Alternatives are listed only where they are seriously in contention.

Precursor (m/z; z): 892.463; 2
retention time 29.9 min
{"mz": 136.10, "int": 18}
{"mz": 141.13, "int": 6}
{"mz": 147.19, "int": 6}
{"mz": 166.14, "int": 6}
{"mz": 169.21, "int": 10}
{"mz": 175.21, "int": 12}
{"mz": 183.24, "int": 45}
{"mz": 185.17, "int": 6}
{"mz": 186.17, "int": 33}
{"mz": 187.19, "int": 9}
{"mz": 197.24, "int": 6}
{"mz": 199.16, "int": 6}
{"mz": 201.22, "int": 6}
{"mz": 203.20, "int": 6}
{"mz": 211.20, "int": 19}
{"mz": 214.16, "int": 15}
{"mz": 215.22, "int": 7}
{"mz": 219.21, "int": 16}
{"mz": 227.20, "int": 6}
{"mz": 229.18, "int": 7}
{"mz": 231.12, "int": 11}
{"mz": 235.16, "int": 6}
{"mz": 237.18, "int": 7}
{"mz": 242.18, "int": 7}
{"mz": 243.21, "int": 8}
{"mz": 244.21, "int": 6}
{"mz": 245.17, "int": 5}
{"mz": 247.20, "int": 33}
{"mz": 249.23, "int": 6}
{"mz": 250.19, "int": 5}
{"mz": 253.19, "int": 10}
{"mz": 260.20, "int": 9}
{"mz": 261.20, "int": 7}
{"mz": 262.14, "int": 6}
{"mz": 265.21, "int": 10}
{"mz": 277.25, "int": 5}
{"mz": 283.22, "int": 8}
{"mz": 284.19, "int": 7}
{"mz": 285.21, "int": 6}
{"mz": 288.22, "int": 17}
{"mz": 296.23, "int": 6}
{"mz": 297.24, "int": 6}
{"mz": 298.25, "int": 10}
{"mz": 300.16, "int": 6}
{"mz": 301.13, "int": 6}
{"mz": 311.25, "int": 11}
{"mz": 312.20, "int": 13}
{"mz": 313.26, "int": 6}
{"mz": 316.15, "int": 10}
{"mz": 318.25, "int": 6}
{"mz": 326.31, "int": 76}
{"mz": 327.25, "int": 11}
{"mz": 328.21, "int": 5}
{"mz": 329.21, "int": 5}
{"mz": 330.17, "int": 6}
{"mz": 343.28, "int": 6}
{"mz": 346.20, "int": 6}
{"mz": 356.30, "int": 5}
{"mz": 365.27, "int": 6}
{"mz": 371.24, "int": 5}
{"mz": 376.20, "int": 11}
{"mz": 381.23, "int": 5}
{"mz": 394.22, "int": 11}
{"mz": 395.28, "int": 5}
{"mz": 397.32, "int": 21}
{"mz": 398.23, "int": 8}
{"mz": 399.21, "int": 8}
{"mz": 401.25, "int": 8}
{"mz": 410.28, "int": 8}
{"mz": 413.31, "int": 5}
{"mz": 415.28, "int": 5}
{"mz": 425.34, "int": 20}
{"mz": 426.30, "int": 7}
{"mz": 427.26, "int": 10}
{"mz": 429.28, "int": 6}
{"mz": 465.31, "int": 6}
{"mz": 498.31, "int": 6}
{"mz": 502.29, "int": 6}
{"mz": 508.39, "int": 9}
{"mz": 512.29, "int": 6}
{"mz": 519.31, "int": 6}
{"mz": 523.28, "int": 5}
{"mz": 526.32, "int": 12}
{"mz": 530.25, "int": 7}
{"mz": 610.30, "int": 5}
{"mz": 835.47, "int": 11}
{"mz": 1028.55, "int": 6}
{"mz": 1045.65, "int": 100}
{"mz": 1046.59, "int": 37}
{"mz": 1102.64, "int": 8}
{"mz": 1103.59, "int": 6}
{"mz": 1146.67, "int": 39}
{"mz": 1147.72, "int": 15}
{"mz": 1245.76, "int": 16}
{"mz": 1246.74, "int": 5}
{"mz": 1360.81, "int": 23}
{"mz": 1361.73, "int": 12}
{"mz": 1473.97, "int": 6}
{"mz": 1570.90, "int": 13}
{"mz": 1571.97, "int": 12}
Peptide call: NVPIDVTPITNTSQER
P(correct): 0.99
Modifications: none
Elemental formula: C75H126N22O28
Calculated mass: 1782.9112 Da
Bond coverage: 9 of 15
Source protein: P-type Cu(+) transporter (LOC412379, A0A7M7TFH2)
Neutral mass: 1782.911 Da
Termini: one end was not made by the enzyme
Order not shown by the fragments: N1-V2, P8-I9, T10-T12, S13-E15
Peak annotations: 1045.65 is y9; 1146.67 is y10; 1046.59 is y9 isotope; 186.17 is a2; 1360.81 is y12; 1245.76 is y11; 214.16 is b2; 1570.90 is y14; 1571.97 is y14 isotope; 1361.73 is y12 isotope; 175.21 is y1; 311.25 is b3; 835.47 is y7; 283.22 is a3; 197.24 is b2-NH3; 1473.97 is y13; 519.31 is y4; 1028.55 is y9-NH3; 502.29 is y4-NH3; 1246.74 is y11 isotope; 415.28 is y3-NH3

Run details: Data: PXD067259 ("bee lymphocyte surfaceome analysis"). The material is from Apis mellifera. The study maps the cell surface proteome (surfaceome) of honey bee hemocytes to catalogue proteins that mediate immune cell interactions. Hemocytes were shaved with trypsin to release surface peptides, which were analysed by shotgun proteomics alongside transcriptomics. Recorded for this sample: material: hemocytes; extract: cell-surface tryptic shaving peptides. Protease used: trypsin. The instrument was Orbitrap Exploris 240, and the fragmentation method was HCD. Fragment tolerance: 0.5 m/z.